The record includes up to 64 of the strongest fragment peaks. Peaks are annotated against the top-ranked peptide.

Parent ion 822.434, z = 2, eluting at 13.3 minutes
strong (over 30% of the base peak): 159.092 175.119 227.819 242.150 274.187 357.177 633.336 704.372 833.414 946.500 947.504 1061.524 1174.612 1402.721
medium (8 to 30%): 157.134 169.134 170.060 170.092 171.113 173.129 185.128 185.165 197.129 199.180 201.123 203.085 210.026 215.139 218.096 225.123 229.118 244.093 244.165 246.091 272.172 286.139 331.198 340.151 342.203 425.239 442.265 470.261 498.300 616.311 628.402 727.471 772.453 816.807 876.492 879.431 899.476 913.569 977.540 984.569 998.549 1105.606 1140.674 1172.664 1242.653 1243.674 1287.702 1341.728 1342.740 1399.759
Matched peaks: {"y1 +R": 175.119, "y2 +V": 274.187, "y5 +PFD": 633.336, "y6 +A": 704.372, "y7 +E": 833.414, "y8 +L": 946.500, "y9 +D": 1061.524, "y10 +L": 1174.612, "y11 +I": 1287.702, "y12 +D": 1402.721, "b2 +LQ": 242.150, "b3 +D": 357.177, "b4 +I": 470.261, "y5-NH3": 616.311, "b2-NH3": 225.123, "b3-NH3": 340.151, "a4": 442.265, "internal-DI-CO": 201.123, "internal-DI": 229.118, "internal-QD": 244.093, "internal-DIL": 342.203, "y8 iso1": 947.504}
Assignment: LQDILDLEAPFDVR 99%
Monoisotopic mass: 1642.8566 Da; Bonds covered: 10 of 13; Stretches of unproven order: L1-Q2, P10-D12
Probable second peptide in the scan: WGQTAFDDFKVVPPGMGIVHQVNIEYLAR, 4+, precursor 822.67. Ions: y8 977.540, y9 1105.606, y10 1242.653, y11 1341.728

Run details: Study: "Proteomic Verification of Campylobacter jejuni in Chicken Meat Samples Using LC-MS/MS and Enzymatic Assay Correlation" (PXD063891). Enzyme: trypsin. The instrument was Orbitrap Exploris 240.